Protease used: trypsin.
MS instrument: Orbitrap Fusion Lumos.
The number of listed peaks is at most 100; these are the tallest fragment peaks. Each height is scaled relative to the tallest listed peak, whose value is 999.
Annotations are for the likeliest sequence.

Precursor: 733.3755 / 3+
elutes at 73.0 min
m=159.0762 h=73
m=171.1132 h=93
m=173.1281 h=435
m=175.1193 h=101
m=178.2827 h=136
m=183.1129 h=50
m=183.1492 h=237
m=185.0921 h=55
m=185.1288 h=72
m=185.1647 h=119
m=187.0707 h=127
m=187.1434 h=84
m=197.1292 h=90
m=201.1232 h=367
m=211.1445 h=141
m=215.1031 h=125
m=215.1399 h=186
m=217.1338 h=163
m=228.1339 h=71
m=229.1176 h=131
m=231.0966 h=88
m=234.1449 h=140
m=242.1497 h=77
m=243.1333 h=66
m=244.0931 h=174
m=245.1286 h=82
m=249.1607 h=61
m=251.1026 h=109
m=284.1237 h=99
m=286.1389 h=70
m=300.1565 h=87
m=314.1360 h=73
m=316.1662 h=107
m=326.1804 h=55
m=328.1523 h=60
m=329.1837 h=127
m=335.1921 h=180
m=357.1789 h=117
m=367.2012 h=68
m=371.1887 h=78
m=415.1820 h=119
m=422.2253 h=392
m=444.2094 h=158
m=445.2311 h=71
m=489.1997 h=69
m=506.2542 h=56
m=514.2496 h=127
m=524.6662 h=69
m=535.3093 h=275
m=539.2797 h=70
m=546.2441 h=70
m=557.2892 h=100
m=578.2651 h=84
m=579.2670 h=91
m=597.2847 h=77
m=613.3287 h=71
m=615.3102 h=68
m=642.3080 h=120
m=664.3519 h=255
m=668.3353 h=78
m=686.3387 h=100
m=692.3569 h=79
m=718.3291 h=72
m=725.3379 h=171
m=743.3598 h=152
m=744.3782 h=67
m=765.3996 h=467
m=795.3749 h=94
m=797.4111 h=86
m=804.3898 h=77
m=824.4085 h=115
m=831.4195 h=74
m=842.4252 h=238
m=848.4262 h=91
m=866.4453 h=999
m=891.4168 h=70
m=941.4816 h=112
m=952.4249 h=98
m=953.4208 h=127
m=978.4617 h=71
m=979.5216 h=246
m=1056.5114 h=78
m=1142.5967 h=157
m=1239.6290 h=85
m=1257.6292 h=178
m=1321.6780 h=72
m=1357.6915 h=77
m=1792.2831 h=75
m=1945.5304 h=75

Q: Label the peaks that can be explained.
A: y2 at 234.1449; y3 at 335.1921; y4 at 422.2253; y5 at 535.3093; y6 at 664.3519; y7 at 765.3996; y8 at 866.4453; y9 at 979.5216; y10 at 1142.5967; y11 at 1257.6292; b2 at 201.1232; b3 at 329.1837; b4 at 444.2094; b5 at 557.2892; b6 at 686.3387; b7 at 743.3598; b8 at 842.4252; b9 at 941.4816; b10 at 1056.5114; y8-H2O at 848.4262; b2-H2O at 183.1129; b5-H2O at 539.2797; b6-H2O at 668.3353; b7-H2O at 725.3379; b8-H2O at 824.4085; a2 at 173.1281; internal EG-CO at 159.0762; internal EG at 187.0707; internal LT-CO at 187.1434; internal LT-H2O at 197.1292; internal VD at 215.1031; internal LT at 215.1399; internal DL at 229.1176; internal TE at 231.0966; internal LQ at 242.1497; internal LE at 243.1333; internal QD at 244.0931; internal EGV at 286.1389; internal LEG at 300.1565; internal LQD at 357.1789; internal DLEG at 415.1820; internal LTTE at 445.2311

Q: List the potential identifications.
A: {"SLQDLEGVVDYLTTEISTSK": 0.99}

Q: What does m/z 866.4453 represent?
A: The m/z 866.4453 peak is y8, meaning the last 8 residues (TTEISTSK), charge 1+.

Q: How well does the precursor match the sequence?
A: Calc. m/z 733.3740, error +2.0 ppm.